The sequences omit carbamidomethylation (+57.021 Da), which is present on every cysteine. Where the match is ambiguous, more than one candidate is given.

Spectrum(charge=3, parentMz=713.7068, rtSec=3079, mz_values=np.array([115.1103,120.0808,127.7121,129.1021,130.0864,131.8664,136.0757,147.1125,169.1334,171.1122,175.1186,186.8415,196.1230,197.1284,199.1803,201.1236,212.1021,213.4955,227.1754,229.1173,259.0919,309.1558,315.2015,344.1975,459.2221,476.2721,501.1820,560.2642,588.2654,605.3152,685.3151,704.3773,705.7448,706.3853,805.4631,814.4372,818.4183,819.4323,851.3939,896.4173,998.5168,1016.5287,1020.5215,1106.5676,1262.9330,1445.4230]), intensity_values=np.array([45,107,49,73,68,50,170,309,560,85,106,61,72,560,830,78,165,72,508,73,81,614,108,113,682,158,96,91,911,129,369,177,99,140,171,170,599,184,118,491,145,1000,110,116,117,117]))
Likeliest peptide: ILPVFDEPPNPTNVEESLK picked at isotope +1
Match confidence: probable
PTMs: none | Elemental formula: C97H152N22O32 | Monoisotopic mass: 2137.0943 Da | Share of listed intensity explained: 62% | Bonds covered: 8 of 18 | Protein: Tropomodulin-3 (TMOD3, Q9NYL9) | Residues: 173-191 | Species: Homo sapiens | Observed mass: 2138.099 Da (M+1 peak)
Fragment matches: 120.0808: imm(F), 129.1021: y1-H2O, 130.0864: y1-NH3, 147.1125: y1, 199.1803: a2, 227.1754: b2, 309.1558: internal PPN, 344.1975: internal PVF, 459.2221: internal PVFD, 476.2721: y4, 588.2654: internal PVFDE, 605.3152: y5, 685.3151: internal PVFDEP, 704.3773: y6, 814.4372: b7, 818.4183: y7, 998.5168: y9-H2O, 1016.5287: y9

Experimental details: The sample was obtained from Homo sapiens. Cleaved with trypsin. Fragmentation | HCD.